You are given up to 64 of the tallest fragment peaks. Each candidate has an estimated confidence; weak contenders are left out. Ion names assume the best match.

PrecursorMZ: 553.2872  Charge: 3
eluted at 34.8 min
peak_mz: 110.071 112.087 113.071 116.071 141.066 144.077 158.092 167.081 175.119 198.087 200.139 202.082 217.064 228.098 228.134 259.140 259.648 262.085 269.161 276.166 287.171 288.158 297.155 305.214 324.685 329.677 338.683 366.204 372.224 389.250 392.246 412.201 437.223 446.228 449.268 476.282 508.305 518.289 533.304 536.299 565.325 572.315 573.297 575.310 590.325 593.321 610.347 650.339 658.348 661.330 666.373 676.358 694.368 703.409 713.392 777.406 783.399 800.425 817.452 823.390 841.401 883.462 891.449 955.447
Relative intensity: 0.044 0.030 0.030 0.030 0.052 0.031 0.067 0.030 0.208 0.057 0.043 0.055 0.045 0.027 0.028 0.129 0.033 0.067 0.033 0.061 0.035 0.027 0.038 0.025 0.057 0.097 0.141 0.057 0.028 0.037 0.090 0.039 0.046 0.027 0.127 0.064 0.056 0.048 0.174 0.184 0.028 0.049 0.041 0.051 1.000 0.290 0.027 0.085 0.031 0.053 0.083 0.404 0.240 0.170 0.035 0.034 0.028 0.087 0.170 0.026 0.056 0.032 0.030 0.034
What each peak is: 175.12 [y1] | 276.17 [y2] | 389.25 [y3] | 476.28 [y4] | 533.30 [y5] | 590.33 [y6] | 703.41 [y7] | 817.45 [y8] | 392.25 [b1] | 449.27 [b2] | 536.30 [b3] | 593.32 [b4] | 694.37 [b5] | 841.40 [b6] | 955.45 [b7] | 158.09 [y1-NH3] | 259.14 [y2-NH3] | 372.22 [y3-NH3] | 572.32 [y6-H2O] | 573.30 [y6-NH3] | 800.43 [y8-NH3] | 518.29 [b3-H2O] | 575.31 [b4-H2O] | 676.36 [b5-H2O] | 777.41 [b6-CH4SO] | 823.39 [b6-H2O] | 891.45 [b7-CH4SO] | 508.31 [a3] | 565.33 [a4] | 666.37 [a5] | 200.14 [internal NL-CO] | 202.08 [internal GSG] | 228.13 [internal NL] | 262.09 [internal M(ox)N] | 112.09 [Imm-R-NH3] | 305.21 [cleaved tag]
First choice: (tmtpro)-SGSGTM(ox)NLGGSLTR
Reliability: 99%
PTMs: a TMTpro tag on the N-terminus and oxidation on M6; Elemental formula: C60[13C]7H117N19[15N]2O25S; Precursor error: -1.7 ppm; Explained intensity: 77%; Protein: F-actin-capping protein subunit beta (CAPZB, P47756); Protein positions: 182-195; Organism: Homo sapiens; Measured neutral mass: 1656.840 Da

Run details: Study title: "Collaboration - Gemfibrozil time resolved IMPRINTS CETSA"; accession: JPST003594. This one is from Homo sapiens. Conditions of this sample: strain: PC3; fraction: 7. The peptides result from digestion with trypsin. Instrument and fragmentation method: Q Exactive, HCD.